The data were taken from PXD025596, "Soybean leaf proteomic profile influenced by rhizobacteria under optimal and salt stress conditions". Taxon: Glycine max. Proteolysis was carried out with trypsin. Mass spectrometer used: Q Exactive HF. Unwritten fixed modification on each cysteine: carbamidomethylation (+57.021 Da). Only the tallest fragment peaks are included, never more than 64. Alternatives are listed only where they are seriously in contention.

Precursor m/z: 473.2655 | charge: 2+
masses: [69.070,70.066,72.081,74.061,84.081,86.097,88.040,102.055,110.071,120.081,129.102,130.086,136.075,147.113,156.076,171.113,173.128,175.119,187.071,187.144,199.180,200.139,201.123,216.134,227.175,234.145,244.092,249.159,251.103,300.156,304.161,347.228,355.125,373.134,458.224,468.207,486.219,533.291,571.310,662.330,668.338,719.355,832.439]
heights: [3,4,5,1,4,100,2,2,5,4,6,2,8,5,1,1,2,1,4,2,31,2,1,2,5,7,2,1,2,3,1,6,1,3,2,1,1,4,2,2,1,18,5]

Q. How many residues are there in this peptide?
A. Peptide length = 9 residues.

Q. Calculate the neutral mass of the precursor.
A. From (m/z − 1.00728) × 2 we get 944.516 Da.

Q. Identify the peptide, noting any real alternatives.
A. ILGEGELSK
Certainty: near certain

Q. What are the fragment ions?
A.
| m/z | ion |
|---|---|
| 84.081 | imm(K-NH3) |
| 86.097 | imm(L/I) |
| 102.055 | imm(E) |
| 129.102 | y1-H2O |
| 130.086 | y1-NH3 |
| 147.113 | y1 |
| 171.113 | LG internal |
| 173.128 | LS-CO internal |
| 187.071 | GE internal |
| 199.180 | a2 |
| 201.123 | LS internal |
| 216.134 | y2-H2O |
| 227.175 | b2 |
| 234.145 | y2 |
| 244.092 | GEG internal |
| 300.156 | LGE internal |
| 347.228 | y3 |
| 373.134 | GEGE internal |
| 533.291 | y5 |
| 662.330 | y6 |
| 719.355 | y7 |
| 832.439 | y8 |

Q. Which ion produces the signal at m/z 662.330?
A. For m/z 662.330, the assignment is y6: the last 6 residues (EGELSK), charge 1+.